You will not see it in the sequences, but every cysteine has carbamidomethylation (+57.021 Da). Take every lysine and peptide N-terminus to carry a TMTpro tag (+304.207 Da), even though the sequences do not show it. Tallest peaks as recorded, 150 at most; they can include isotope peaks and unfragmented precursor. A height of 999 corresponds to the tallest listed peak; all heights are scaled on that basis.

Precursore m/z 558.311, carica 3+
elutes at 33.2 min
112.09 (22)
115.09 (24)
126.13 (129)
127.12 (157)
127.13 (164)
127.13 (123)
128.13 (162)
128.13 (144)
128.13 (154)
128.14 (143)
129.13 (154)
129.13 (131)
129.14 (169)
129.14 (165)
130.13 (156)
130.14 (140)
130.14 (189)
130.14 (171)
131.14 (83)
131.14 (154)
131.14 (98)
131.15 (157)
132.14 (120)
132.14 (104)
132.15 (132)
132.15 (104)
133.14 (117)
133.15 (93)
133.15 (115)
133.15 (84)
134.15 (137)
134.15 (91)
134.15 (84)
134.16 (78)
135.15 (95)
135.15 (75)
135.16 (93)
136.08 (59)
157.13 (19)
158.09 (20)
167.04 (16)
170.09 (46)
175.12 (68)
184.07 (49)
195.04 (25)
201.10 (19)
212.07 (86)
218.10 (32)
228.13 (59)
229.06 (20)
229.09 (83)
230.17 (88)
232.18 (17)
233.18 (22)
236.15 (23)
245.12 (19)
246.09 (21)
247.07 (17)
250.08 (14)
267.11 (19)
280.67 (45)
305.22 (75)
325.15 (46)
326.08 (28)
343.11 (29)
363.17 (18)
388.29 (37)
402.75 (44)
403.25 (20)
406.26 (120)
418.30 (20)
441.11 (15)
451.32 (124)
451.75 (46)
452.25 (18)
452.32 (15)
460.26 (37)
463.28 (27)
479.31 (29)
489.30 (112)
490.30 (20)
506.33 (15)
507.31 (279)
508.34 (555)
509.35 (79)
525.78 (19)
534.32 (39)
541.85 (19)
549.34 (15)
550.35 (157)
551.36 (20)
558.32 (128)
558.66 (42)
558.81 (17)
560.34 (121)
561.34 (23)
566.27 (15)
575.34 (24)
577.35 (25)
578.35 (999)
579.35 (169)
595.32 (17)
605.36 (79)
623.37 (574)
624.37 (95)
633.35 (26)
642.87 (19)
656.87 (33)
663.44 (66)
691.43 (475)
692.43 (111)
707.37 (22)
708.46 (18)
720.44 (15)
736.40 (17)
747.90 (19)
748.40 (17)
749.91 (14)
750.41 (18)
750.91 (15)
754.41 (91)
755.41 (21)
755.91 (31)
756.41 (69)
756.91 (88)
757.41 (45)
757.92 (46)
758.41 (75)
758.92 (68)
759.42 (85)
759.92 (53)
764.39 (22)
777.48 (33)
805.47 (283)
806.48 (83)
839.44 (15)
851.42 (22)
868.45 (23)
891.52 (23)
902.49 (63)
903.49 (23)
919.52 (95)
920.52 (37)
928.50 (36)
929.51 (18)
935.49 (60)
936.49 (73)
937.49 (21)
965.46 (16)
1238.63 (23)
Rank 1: TTALNNMDGK - very strong, 99%
Chemical formula: C58[13C]14H123N15[15N]4O23S
Bond coverage: 9 of 9
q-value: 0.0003
Species: Homo sapiens
Order taken from the database: none
Assignments: reporter ion = 126.13, reporter ion = 127.12, reporter ion = 127.13, reporter ion = 127.13, reporter ion = 128.13, reporter ion = 128.13, reporter ion = 128.13, reporter ion = 128.14, reporter ion = 129.13, reporter ion = 129.13, reporter ion = 129.14, reporter ion = 129.14, reporter ion = 130.13, reporter ion = 130.14, reporter ion = 130.14, reporter ion = 130.14, reporter ion = 131.14, reporter ion = 131.14, reporter ion = 131.14, reporter ion = 131.15, reporter ion = 132.14, reporter ion = 132.14, reporter ion = 132.15, reporter ion = 132.15, reporter ion = 133.14, reporter ion = 133.15, reporter ion = 133.15, reporter ion = 133.15, reporter ion = 134.15, reporter ion = 134.15, reporter ion = 134.15, reporter ion = 134.16, reporter ion = 135.15, reporter ion = 135.15, reporter ion = 135.16, int NN-CO = 201.10, int NM-CO = 218.10, int LN = 228.13, int NN = 229.09, int NM = 246.09, int MD = 247.07, intact tag = 305.22, b1 = 406.26, y1 = 451.32, y1 isotope = 452.32, a2 = 479.31, b2-H2O = 489.30, b2 = 507.31, y2 = 508.34, y2 isotope = 509.35, a3 = 550.35, a3 isotope = 551.36, b3-H2O = 560.34, b3-H2O isotope = 561.34, b3 = 578.35, b3 isotope = 579.35, y3-H2O = 605.36, y3 = 623.37, y3 isotope = 624.37, a4 = 663.44, b4 = 691.43, b4 isotope = 692.43, y4-H2O = 736.40, y4 = 754.41, y4 isotope = 755.41, a5 = 777.48, b5 = 805.47, b5 isotope = 806.48, y5-NH3 = 851.42, y5 = 868.45, a6 = 891.52, b6-NH3 = 902.49, b6-NH3 isotope = 903.49, b6 = 919.52, b6 isotope = 920.52

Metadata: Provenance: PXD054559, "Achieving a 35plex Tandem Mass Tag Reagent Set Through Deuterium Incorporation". The sample was taken from Homo sapiens. The sample: material: cells. Protease used: trypsin. The technique used to fragment the peptides was HCD.